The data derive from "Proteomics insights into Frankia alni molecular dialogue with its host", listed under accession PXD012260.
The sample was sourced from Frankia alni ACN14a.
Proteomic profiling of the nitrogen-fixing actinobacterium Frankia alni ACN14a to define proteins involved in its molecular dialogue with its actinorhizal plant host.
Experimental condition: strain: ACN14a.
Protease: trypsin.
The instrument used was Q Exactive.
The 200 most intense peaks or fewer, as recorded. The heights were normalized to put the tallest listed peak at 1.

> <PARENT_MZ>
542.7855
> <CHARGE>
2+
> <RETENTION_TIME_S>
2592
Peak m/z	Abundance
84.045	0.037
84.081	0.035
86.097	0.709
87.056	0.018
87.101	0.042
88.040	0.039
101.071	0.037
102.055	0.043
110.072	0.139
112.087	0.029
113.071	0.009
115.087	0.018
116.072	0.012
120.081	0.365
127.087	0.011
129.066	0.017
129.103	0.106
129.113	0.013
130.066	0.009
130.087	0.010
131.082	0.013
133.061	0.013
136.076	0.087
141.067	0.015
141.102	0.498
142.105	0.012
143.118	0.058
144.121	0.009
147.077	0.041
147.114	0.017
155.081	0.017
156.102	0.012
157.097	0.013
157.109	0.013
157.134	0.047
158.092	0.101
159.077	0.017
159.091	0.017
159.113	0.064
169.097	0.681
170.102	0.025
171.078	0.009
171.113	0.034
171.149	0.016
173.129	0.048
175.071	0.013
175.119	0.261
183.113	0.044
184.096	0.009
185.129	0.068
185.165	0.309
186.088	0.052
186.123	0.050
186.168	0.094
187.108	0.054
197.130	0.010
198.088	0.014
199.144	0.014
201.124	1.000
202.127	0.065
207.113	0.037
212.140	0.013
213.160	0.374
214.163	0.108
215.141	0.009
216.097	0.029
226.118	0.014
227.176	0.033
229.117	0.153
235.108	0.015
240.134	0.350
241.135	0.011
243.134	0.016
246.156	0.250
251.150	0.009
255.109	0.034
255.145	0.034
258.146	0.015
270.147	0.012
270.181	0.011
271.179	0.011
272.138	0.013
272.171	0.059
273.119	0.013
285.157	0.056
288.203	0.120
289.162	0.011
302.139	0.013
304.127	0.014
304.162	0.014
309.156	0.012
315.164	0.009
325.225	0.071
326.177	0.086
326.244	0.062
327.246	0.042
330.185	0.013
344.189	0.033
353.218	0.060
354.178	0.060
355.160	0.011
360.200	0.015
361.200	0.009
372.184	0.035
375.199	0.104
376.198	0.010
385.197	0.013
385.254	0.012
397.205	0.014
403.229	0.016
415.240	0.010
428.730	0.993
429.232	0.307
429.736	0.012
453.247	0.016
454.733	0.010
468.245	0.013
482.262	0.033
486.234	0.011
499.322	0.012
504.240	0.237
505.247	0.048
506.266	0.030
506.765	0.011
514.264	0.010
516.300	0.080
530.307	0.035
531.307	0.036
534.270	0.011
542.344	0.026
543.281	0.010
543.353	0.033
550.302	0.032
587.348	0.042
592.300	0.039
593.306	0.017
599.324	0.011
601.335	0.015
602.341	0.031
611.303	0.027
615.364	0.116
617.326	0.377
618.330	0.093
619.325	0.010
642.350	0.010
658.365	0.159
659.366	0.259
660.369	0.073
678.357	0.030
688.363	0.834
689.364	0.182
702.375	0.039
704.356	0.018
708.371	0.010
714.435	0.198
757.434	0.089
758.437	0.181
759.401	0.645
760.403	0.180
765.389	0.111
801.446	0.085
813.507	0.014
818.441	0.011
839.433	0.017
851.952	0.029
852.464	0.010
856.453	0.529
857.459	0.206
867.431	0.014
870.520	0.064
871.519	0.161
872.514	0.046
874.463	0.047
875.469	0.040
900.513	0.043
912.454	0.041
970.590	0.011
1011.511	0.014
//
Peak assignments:
175.119 → y1
246.156 → y2
375.199 → y3
504.240 → y4
617.326 → y5
688.363 → y6
759.401 → y7
856.453 → y8
428.730 → y8++
229.117 → b2
397.205 → b4
468.245 → b5
157.109 → y1-H2O
158.092 → y1-NH3
486.234 → y4-H2O
839.433 → y8-NH3
88.040 → a1
201.124 → a2
534.270 → p-NH3++
141.102 → int. PA-CO
157.134 → int. AL-CO
169.097 → int. PA
185.129 → int. AL
215.141 → int. LE-CO
240.134 → int. PAA
243.134 → int. LE
353.218 → int. LPAA
482.262 → int. PAALE
611.303 → int. PAALEE
84.045 → imm E-H2O
86.097 → imm L/I
102.055 → imm E
112.087 → imm R-NH3
129.113 → imm R
87.101 → imm L/I isotope
142.105 → int. PA-CO isotope
170.102 → int. PA isotope
202.127 → a2 isotope
241.135 → int. PAA isotope
429.232 → y8++ isotope
429.736 → y8++ 2nd isotope
505.247 → y4 isotope
618.330 → y5 isotope
689.364 → y6 isotope
760.403 → y7 isotope
857.459 → y8 isotope
Match: DLPAALEEAR
Estimated confidence: 99%
Formula: C46H77N13O17 | Error: +0.4 ppm | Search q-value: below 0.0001 | Protein: Sirohydrochlorin cobaltochelatase (FRAAL1021, Q0RRX9) | Protein positions: 101-110
Further peaks fit a co-eluting peptide: NAVVDALVER, charge 2, m/z 543.30; its peaks: b2 186.088, b3 285.157, y2 304.162, y3 403.229, y5 587.348, y6 702.375, y7 801.446, y8 900.513